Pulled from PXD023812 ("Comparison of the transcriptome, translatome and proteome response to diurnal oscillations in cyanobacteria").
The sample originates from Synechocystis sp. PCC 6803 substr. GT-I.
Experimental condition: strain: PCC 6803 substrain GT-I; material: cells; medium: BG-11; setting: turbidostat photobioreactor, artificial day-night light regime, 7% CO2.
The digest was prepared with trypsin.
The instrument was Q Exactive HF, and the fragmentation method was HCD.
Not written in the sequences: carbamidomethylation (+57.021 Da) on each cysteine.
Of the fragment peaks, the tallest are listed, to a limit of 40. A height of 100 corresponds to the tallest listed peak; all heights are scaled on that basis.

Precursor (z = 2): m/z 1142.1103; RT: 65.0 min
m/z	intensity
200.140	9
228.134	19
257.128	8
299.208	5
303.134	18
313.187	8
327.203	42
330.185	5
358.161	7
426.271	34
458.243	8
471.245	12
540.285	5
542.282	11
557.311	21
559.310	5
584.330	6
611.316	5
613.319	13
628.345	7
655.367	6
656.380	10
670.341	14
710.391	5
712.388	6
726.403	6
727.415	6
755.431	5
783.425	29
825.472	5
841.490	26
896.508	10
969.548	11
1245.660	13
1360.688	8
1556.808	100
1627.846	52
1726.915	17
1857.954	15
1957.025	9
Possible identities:
1. NLVVMVAPVDFEQPGTLLNAR - near certain
Error: -1.4 ppm; Precursor neutral mass: 2282.206 Da; Residues the ladder does not order: N1-L2, P8-V9, F11-E12, P14-R21
Ion assignments:
200.140	9	a2
228.134	19	b2
257.128	8	unassigned
299.208	5	a3
303.134	18	unassigned
313.187	8	unassigned
327.203	42	b3
330.185	5	int. VVM
358.161	7	unassigned
426.271	34	b4
458.243	8	unassigned
471.245	12	unassigned
540.285	5	b5-NH3
542.282	11	unassigned
557.311	21	b5
559.310	5	unassigned
584.330	6	unassigned
611.316	5	unassigned
613.319	13	unassigned
628.345	7	unassigned
655.367	6	unassigned
656.380	10	b6
670.341	14	unassigned
710.391	5	b7-NH3
712.388	6	unassigned
726.403	6	unassigned
727.415	6	b7
755.431	5	unassigned
783.425	29	unassigned
825.472	5	unassigned
841.490	26	y8
896.508	10	unassigned
969.548	11	y9
1245.660	13	y11
1360.688	8	y12
1556.808	100	y14
1627.846	52	y15
1726.915	17	y16
1857.954	15	y17
1957.025	9	y18